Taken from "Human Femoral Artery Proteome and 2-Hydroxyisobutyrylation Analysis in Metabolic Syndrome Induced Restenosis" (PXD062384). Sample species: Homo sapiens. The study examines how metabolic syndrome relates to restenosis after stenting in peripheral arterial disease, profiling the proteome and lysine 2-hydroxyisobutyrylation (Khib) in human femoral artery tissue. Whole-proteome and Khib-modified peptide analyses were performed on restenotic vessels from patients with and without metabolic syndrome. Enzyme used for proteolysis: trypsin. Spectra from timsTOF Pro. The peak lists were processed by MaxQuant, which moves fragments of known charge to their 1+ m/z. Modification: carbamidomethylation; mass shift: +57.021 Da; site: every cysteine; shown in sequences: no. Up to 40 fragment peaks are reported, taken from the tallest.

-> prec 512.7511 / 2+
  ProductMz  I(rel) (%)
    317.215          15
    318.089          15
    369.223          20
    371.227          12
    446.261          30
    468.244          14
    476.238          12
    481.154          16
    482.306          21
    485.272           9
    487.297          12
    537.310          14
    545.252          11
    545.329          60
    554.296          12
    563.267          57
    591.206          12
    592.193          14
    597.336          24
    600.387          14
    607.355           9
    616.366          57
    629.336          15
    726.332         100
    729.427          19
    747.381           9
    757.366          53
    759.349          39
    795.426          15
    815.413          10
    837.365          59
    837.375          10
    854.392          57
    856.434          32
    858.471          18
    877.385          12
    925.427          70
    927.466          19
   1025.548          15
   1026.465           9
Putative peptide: VAQYSDDVK (very high, 99%)
Mods: none
Formula: C44H69N11O17
Calculated monoisotopic mass: 1023.4873 Da
Matched intensity: 37%
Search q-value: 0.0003
Taxon: Homo sapiens
Measured neutral mass: 1023.488 Da
Peak assignments:
| m/z | ion |
|---|---|
| 476.24 | y4 |
| 563.27 | y5 |
| 726.33 | y6 |
| 854.39 | y7 |
| 925.43 | y8 |
| 545.25 | y5-18 |
| 837.37 | y7-17 |
| 481.15 | int. YSDD |